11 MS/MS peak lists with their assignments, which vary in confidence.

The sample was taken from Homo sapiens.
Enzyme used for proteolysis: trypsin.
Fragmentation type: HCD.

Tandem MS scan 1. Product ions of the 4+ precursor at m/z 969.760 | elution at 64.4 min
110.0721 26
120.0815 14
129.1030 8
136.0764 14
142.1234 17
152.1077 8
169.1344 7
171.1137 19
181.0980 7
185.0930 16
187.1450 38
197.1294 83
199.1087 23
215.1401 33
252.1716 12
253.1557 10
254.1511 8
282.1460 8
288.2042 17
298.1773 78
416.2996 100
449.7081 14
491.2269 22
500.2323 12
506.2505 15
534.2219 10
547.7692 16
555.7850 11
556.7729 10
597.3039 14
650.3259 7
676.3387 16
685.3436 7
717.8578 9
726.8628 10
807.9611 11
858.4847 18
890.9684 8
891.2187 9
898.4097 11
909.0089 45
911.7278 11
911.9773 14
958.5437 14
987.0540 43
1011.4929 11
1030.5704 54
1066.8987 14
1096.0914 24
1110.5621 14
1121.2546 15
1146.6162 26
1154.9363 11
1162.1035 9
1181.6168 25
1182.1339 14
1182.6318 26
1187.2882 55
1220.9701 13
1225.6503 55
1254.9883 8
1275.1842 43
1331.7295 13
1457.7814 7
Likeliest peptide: LTTPTYGDLN[Deamidated]HLVSATMSGVTTSLRFPGQLNADLRK
Probability: 80%
Other contenders: LTTPTYGDLNHLVSATMSGVTTSLRFPGQLNADLRK selected as M+1 (10%)
Protein: Tubulin beta-6 chain (TUBB6, Q9BUF5)
Protein positions: 217-252
Measured neutral mass: 3875.011 Da
Annotation under the best match:
416.2996 → y3
807.9611 → y14++
858.4847 → y15++
909.0089 → y16++
958.5437 → y17++
987.0540 → y18++
1030.5704 → y19++
1096.0914 → y20++
1146.6162 → y21++
1182.1339 → y22++
1225.6503 → y23++
1275.1842 → y24++
1331.7295 → y25++
1457.7814 → y27++
890.9684 → y33++++
1254.9883 → y35+++
215.1401 → b2
129.1030 → y1-H2O
197.1294 → b2-H2O
298.1773 → b3-H2O
187.1450 → a2
171.1137 → int. TP-CO
181.0980 → int. TP-H2O
199.1087 → int. TP
534.2219 → int. PTYGD
110.0721 → H immonium
120.0815 → F immonium
136.0764 → Y immonium
891.2187 → y33++++ isotope
1182.6318 → y22++ isotope

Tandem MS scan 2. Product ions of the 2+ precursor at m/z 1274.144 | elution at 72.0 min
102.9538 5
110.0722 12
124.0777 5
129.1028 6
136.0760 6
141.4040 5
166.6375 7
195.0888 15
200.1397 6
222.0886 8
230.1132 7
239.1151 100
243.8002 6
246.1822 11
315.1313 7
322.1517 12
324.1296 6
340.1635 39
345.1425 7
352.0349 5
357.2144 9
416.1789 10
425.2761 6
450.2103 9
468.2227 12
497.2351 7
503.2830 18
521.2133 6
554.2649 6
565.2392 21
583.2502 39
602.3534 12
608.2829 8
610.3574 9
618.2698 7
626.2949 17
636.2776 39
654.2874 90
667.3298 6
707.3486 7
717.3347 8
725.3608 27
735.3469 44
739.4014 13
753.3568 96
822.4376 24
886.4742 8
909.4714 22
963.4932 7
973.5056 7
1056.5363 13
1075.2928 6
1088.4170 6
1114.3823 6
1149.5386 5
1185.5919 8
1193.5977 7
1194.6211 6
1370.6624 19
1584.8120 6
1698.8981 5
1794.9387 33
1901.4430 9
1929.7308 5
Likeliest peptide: THTQDAVPLTLGQEFSGYVQQ[Deamidated]VK
Probability: 50%
Other contenders: THTQDAVPLTLGQEFSGYVQ[Deamidated]QVK (50%)
Protein: Fumarate hydratase, mitochondrial (FH, P07954)
Protein positions: 234-256
Measured neutral mass: 2546.273 Da
Annotation under the best match:
246.1822 → y2
503.2830 → y4
602.3534 → y5
822.4376 → y7
909.4714 → y8
1056.5363 → y9
1185.5919 → y10
1370.6624 → y12
1584.8120 → y14
1794.9387 → y16
239.1151 → b2
340.1635 → b3
468.2227 → b4
583.2502 → b5
654.2874 → b6
753.3568 → b7
963.4932 → b9
129.1028 → y1-H2O
357.2144 → y3-H2O
322.1517 → b3-H2O
450.2103 → b4-H2O
565.2392 → b5-H2O
636.2776 → b6-H2O
735.3469 → b7-H2O
626.2949 → a6
725.3608 → a7
230.1132 → int. TQ
315.1313 → int. QDA
345.1425 → int. TQD
416.1789 → int. TQDA
425.2761 → int. PLTL
610.3574 → int. PLTLGQ
110.0722 → H immonium
136.0760 → Y immonium

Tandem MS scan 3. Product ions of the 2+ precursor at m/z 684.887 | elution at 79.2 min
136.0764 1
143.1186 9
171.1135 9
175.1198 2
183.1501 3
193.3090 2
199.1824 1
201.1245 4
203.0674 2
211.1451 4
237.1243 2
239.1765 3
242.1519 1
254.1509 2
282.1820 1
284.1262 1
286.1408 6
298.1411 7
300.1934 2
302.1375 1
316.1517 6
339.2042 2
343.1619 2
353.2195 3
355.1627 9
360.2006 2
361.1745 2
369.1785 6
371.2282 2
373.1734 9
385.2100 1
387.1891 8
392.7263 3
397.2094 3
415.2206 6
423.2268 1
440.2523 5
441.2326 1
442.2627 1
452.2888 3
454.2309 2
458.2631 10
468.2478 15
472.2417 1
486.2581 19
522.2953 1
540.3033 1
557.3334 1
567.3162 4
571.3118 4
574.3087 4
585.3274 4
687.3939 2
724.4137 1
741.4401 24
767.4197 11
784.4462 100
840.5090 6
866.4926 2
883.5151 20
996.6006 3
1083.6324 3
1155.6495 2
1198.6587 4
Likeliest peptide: AVDSLVPIGR[Deamidated]GQR
Probability: 95%
Protein: ATP synthase F(1) complex subunit alpha, mitochondrial (ATP5F1A, P25705)
Protein positions: 195-207
Measured neutral mass: 1367.759 Da
Order not fixed by the main ion series: A1-V2, G9-R10, G11-Q12
Annotation:
175.1198 → y1
360.2006 → y3
574.3087 → y5
687.3939 → y6
784.4462 → y7
392.7263 → y7++
883.5151 → y8
442.2627 → y8++
996.6006 → y9
1083.6324 → y10
1198.6587 → y11
171.1135 → b2
286.1408 → b3
373.1734 → b4
486.2581 → b5
585.3274 → b6
767.4197 → y7-NH3
866.4926 → y8-NH3
355.1627 → b4-H2O
468.2478 → b5-H2O
567.3162 → b6-H2O
143.1186 → a2
458.2631 → a5
557.3334 → a6
183.1501 → int. PI-CO
201.1245 → int. SL
203.0674 → int. DS
211.1451 → int. PI
282.1820 → int. SLV-H2O
284.1262 → int. VDS-H2O
298.1411 → int. DSL-H2O
300.1934 → int. SLV
302.1375 → int. VDS
316.1517 → int. DSL
415.2206 → int. VDSL

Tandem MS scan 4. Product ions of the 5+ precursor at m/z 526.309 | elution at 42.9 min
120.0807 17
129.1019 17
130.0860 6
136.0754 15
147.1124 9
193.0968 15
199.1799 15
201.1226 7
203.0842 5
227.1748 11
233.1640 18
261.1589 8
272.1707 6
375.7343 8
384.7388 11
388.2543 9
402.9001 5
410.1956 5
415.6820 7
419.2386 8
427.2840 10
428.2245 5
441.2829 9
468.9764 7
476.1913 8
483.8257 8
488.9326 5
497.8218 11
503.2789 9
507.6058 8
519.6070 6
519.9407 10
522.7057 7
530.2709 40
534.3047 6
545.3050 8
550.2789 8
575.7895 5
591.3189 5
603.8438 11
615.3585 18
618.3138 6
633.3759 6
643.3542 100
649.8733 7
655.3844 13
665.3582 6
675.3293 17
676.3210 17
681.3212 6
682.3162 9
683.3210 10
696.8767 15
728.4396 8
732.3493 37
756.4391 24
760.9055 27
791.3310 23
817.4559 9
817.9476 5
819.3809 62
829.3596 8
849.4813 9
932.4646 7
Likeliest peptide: AAREVKLLLLGAGESGKSTIVKQMK
Probability: 90%
Measured neutral mass: 2626.509 Da
Order not fixed by the main ion series: A1-E4, V5-K6, G11-A12, G13-E14, S15-I20, K22-M24
Annotation:
147.1124 → y1
534.3047 → y4
633.3759 → y5
603.8438 → y11++
402.9001 → y11+++
696.8767 → y13++
760.9055 → y15++
507.6058 → y15+++
817.4559 → y16++
545.3050 → y16+++
428.2245 → b4
655.3844 → b6
384.7388 → b7++
441.2829 → b8++
497.8218 → b9++
129.1019 → y1-H2O
130.0860 → y1-NH3
375.7343 → b7-H2O++
522.7057 → p-H2O^5

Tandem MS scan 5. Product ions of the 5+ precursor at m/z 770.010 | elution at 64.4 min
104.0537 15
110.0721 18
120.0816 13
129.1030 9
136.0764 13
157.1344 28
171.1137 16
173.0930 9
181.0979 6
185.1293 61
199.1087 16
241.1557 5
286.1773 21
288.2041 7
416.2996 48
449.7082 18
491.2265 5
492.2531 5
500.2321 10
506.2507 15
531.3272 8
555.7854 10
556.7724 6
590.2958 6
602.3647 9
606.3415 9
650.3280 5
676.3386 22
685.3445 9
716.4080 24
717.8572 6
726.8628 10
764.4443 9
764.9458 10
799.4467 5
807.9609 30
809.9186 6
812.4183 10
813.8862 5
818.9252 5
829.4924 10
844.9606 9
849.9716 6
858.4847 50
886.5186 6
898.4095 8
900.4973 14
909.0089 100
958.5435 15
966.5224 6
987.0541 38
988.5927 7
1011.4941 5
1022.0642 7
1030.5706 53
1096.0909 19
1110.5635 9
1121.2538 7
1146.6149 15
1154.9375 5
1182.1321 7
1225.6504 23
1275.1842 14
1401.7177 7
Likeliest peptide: LATPTYGDLNHLVSATMSGVTTSLRFPGQLNADLRK selected as M+1
Probability: 80%
Other contenders: LATPTYGDLN[Deamidated]HLVSATMSGVTTSLRFPGQLNADLRK (10%)
Protein: Tubulin beta-3 chain (TUBB3, Q13509)
Protein positions: 217-252
Measured neutral mass: 3845.014 Da (M+1 peak)
Annotation under the best match:
416.2996 → y3
531.3272 → y4
602.3647 → y5
716.4080 → y6
829.4924 → y7
764.4443 → y13++
807.9609 → y14++
858.4847 → y15++
909.0089 → y16++
606.3415 → y16+++
958.5435 → y17++
987.0541 → y18++
1030.5706 → y19++
1096.0909 → y20++
1146.6149 → y21++
1182.1321 → y22++
1225.6504 → y23++
1275.1842 → y24++
1121.2538 → y31+++
1154.9375 → y32+++
185.1293 → b2
286.1773 → b3
129.1030 → y1-H2O
799.4467 → y14-NH3++
849.9716 → y15-NH3++
900.4973 → y16-NH3++
1022.0642 → y19-NH3++
818.9252 → b16-H2O++
157.1344 → a2
171.1137 → int. TP-CO
173.0930 → int. AT
181.0979 → int. TP-H2O
199.1087 → int. TP
104.0537 → M immonium
110.0721 → H immonium
120.0816 → F immonium
136.0764 → Y immonium
764.9458 → y13++ isotope

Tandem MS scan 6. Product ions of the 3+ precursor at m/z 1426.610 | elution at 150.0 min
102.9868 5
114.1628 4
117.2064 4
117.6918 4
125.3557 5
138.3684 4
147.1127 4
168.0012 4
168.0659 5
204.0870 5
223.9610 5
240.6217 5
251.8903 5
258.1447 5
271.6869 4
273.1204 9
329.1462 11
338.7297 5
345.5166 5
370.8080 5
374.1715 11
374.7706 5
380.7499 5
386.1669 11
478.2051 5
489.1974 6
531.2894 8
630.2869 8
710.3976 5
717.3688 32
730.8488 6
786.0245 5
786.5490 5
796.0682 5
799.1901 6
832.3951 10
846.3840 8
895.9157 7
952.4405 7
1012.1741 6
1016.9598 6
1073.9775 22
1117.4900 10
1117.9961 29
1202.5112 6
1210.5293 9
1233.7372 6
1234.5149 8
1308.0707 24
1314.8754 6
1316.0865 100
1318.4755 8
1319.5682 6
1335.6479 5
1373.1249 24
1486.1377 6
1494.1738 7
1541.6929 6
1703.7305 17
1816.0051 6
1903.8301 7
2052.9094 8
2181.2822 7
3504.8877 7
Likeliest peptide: [Acetyl]-ATGGGPFEDGMNDQDLPNWSNENVDDRLNNMDWGAQQK
Probability: 90%
Protein: Pericentriolar material 1 protein (PCM1, Q15154)
Protein positions: 2-39
Measured neutral mass: 4276.808 Da
Order not fixed by the main ion series: A1-G4, P6-F7, E8-D13, Q14-L16, P17-N18, N23-D26, R27-M31, G34-Q37
Annotation:
147.1127 → y1
531.2894 → y5
717.3688 → y6
832.3951 → y7
730.8488 → y12++
952.4405 → y16++
1016.9598 → y17++
1073.9775 → y18++
1117.4900 → y19++
1210.5293 → y20++
1316.0865 → y22++
1494.1738 → y25++
329.1462 → b4
386.1669 → b5
630.2869 → b7
258.1447 → y2-NH3
273.1204 → int. TGGG
374.1715 → int. PFE
489.1974 → int. PFED

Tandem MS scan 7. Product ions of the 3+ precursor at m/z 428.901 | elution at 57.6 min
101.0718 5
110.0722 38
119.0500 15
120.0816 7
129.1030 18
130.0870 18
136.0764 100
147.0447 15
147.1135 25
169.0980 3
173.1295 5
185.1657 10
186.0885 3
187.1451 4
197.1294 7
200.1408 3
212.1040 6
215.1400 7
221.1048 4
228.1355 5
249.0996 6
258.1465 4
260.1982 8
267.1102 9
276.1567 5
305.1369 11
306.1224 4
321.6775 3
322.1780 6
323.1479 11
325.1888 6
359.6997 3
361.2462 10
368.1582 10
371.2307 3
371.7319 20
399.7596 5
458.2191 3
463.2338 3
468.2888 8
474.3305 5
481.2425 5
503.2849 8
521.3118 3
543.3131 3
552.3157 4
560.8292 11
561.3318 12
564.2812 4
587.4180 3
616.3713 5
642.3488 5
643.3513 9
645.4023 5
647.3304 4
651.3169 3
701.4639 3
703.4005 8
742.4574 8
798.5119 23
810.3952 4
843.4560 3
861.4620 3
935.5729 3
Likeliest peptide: YGQHPNIITLK selected as M+1
Probability: 75%
Other contenders: YGQ[Deamidated]HPNIITLK (15%)
Measured neutral mass: 1283.681 Da (M+1 peak)
Annotation under the best match:
147.1135 → y1
260.1982 → y2
361.2462 → y3
474.3305 → y4
587.4180 → y5
701.4639 → y6
798.5119 → y7
399.7596 → y7++
935.5729 → y8
468.2888 → y8++
560.8292 → y10++
810.3952 → b7
129.1030 → y1-H2O
130.0870 → y1-NH3
552.3157 → y10-NH3++
186.0885 → int. GQ
187.1451 → int. IT-CO
197.1294 → int. IT-H2O
200.1408 → int. NI-CO
212.1040 → int. PN
215.1400 → int. IT
228.1355 → int. NI
323.1479 → int. GQH
325.1888 → int. PNI
101.0718 → Q immonium
110.0722 → H immonium
136.0764 → Y immonium
561.3318 → y10++ isotope
Probable second peptide in the scan: HETLTSLNLEK, charge 3, m/z 428.90; its peaks: b2 267.1102, y2 276.1567, b3 368.1582, b4 481.2425, y4 503.2849, y5 616.3713, y6 703.4005

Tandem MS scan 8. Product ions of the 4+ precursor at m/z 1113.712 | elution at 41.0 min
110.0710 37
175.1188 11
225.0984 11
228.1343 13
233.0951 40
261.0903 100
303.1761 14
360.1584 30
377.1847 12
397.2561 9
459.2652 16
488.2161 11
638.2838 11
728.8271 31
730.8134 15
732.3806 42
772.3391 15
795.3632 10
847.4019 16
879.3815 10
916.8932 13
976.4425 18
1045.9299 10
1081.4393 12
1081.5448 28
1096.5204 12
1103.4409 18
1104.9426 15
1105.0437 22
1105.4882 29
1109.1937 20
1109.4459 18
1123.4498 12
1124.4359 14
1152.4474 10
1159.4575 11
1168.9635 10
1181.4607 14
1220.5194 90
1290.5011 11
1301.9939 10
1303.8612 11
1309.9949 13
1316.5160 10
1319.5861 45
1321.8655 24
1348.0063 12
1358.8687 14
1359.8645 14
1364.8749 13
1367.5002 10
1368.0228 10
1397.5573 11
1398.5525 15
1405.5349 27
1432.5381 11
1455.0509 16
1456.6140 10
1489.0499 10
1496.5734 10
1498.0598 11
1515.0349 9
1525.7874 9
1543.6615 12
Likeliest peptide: MEVQGEEEKREDKEDEEDEEDDDVSHVDEEDC[Carbamidomethyl]LGVQR selected as M+1
Probability: 90%
Protein: Peroxisomal membrane protein PEX14 (PEX14, O75381)
Protein positions: 311-347
Measured neutral mass: 4450.819 Da (M+1 peak)
Order not fixed by the main ion series: M1-E2, G5-D12, K13-E14, E19-D22, D23-V24, C32-L33, G34-V35
Annotation:
175.1188 → y1
303.1761 → y2
459.2652 → y4
732.3806 → y6
847.4019 → y7
976.4425 → y8
1105.4882 → y9
1220.5194 → y10
1319.5861 → y11
1456.6140 → y12
728.8271 → y12++
1543.6615 → y13
772.3391 → y13++
879.3815 → y15++
1123.4498 → y19++
1309.9949 → y22++
1367.5002 → y23++
1321.8655 → y33+++
1397.5573 → y35+++
261.0903 → b2
360.1584 → b3
488.2161 → b4
730.8134 → b12++
916.8932 → b15++
1045.9299 → b17++
1103.4409 → b18++
1498.0598 → b25++
1159.4575 → b19-NH3++
1489.0499 → b25-H2O++
233.0951 → a2
1109.1937 → p-NH3++++
225.0984 → int. SH
228.1343 → int. VQ
110.0710 → H immonium
1109.4459 → p-NH3++++ isotope

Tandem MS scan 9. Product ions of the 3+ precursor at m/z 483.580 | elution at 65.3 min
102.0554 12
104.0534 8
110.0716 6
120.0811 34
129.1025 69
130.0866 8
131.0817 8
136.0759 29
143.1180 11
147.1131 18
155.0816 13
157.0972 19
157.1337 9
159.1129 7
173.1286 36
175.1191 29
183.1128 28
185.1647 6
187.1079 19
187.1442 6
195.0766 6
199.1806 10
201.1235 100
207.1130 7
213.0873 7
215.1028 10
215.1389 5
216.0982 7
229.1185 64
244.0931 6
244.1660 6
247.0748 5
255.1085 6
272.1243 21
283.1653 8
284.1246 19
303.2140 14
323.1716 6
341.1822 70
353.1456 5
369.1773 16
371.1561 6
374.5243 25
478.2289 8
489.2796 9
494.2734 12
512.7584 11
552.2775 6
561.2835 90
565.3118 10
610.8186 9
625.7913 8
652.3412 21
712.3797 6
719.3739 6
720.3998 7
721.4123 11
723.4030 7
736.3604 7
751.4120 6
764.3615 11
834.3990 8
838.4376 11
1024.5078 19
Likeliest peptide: N[Deamidated]LVPGESVYGEKR
Probability: 90%
Protein: rRNA 2'-O-methyltransferase fibrillarin (FBL, P22087)
Protein positions: 110-122
Measured neutral mass: 1447.718 Da
Order not fixed by the main ion series: N1-L2, G5-E6, G10-E11
Annotation:
175.1191 → y1
303.2140 → y2
489.2796 → y4
652.3412 → y5
751.4120 → y6
838.4376 → y7
1024.5078 → y9
512.7584 → y9++
561.2835 → y10++
374.5243 → y10+++
610.8186 → y11++
229.1185 → b2
552.2775 → y10-H2O++
201.1235 → a2
284.1246 → int. PGE
371.1561 → int. PGES
478.2289 → int. YGEK
102.0554 → E immonium
136.0759 → Y immonium

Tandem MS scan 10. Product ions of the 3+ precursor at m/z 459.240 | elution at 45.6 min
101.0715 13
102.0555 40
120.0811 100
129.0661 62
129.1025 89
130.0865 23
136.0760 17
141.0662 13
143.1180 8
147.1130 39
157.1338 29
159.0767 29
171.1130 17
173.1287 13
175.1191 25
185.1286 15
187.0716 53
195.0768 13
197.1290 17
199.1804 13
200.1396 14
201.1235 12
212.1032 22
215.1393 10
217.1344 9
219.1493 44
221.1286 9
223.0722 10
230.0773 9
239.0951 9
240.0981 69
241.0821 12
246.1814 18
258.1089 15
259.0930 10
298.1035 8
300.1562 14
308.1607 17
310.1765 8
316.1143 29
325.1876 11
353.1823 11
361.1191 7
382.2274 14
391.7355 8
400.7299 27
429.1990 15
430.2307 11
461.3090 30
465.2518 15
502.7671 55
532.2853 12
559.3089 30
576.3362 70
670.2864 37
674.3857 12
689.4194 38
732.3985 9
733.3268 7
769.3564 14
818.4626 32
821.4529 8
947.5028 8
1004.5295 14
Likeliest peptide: EQLGEEIDSKVK selected as M+1
Probability: 90%
Protein: Nucleolar RNA helicase 2 (DDX21, Q9NR30)
Protein positions: 659-670
Measured neutral mass: 1374.698 Da (M+1 peak)
Order not fixed by the main ion series: E1-Q2, S9-K10
Annotation:
147.1130 → y1
246.1814 → y2
461.3090 → y4
576.3362 → y5
689.4194 → y6
818.4626 → y7
947.5028 → y8
1004.5295 → y9
502.7671 → y9++
559.3089 → y10++
258.1089 → b2
129.1025 → y1-H2O
130.0865 → y1-NH3
400.7299 → y7-H2O++
465.2518 → y8-H2O++
240.0981 → b2-H2O
241.0821 → b2-NH3
353.1823 → b3-H2O
102.0555 → a1
298.1035 → int. GEE-H2O
300.1562 → int. LGE
316.1143 → int. GEE
429.1990 → int. LGEE
430.2307 → int. DSKV
101.0715 → Q immonium

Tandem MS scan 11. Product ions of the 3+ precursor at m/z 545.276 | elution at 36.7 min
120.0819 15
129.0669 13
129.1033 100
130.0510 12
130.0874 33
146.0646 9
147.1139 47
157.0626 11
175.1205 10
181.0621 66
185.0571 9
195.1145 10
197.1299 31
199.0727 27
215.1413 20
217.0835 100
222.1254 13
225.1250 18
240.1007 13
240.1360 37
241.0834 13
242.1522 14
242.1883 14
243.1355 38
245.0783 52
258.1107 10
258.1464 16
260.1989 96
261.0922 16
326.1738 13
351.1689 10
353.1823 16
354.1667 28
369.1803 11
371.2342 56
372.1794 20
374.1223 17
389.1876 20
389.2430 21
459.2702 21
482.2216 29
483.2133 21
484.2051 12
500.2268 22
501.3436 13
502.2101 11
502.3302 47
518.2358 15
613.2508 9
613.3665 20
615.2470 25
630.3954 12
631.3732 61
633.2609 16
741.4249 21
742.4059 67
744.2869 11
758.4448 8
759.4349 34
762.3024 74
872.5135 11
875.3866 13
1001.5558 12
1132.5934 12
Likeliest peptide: DEEKMELQEIQ[Deamidated]LK
Probability: 99%
Measured neutral mass: 1632.806 Da
Order not fixed by the main ion series: D1-E2
Annotation:
147.1139 → y1
260.1989 → y2
389.2430 → y3
502.3302 → y4
631.3732 → y5
759.4349 → y6
872.5135 → y7
1001.5558 → y8
1132.5934 → y9
245.0783 → b2
374.1223 → b3
633.2609 → b5
762.3024 → b6
875.3866 → b7
129.1033 → y1-H2O
130.0874 → y1-NH3
242.1883 → y2-H2O
371.2342 → y3-H2O
613.3665 → y5-H2O
741.4249 → y6-H2O
742.4059 → y6-NH3
484.2051 → b4-H2O
615.2470 → b5-H2O
744.2869 → b6-H2O
217.0835 → a2
215.1413 → int. EL-CO
225.1250 → int. EL-H2O
240.1007 → int. QE-H2O
240.1360 → int. EK-H2O
242.1522 → int. LQ
243.1355 → int. EL
258.1107 → int. QE
258.1464 → int. EK
261.0922 → int. ME
354.1667 → int. EIQ[Deamidated]-H2O
372.1794 → int. EIQ[Deamidated]
389.1876 → int. EKM